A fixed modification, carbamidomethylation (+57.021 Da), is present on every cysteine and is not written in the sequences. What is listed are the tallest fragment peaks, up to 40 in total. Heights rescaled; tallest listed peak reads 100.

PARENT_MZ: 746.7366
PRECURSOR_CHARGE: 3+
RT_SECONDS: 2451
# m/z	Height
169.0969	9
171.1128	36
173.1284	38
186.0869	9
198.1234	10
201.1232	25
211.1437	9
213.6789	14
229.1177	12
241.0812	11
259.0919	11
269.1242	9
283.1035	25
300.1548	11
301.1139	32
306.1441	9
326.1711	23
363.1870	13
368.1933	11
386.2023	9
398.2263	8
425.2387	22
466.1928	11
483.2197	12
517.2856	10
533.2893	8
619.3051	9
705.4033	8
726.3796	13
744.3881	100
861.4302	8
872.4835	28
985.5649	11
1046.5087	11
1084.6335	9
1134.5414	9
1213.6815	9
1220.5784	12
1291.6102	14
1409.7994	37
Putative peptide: AVEEANSKPVEVIKPNGLSEK
Conf.: 0.99
Not ruled out: none
Mods: none
Error: -1.1 ppm
Intensity explained: 66%
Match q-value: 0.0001
Protein match: Endoplasmic reticulum transmembrane helix translocase (SPF1, P39986)
Position in protein: 909-929
Protein's organism: Saccharomyces cerevisiae
Measured neutral mass: 2237.188 Da
Fragment assignments: 363.1870 (y3 +SEK) | 533.2893 (y5 +GL) | 744.3881 (y7 +PN) | 872.4835 (y8 +K) | 985.5649 (y9 +I) | 1084.6335 (y10 +V) | 1213.6815 (y11 +E) | 1409.7994 (y13 +PV) | 705.4033 (y13^2) | 171.1128 (b2 +AV) | 300.1548 (b3 +E) | 726.3796 (y7-H2O) | 173.1284 (LS-CO internal) | 186.0869 (AN internal) | 201.1232 (LS internal) | 229.1177 (VE internal) | 241.0812 (EE-H2O internal) | 259.0919 (EE internal) | 269.1242 (PNG internal) | 326.1711 (PVE internal) | 425.2387 (PVEV internal)

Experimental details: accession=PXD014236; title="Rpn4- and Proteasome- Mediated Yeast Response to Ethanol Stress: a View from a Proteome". The biological material was derived from Saccharomyces cerevisiae. Sample conditions: medium: YPD. Proteolysis was carried out with trypsin. The instrument used was Q Exactive HF.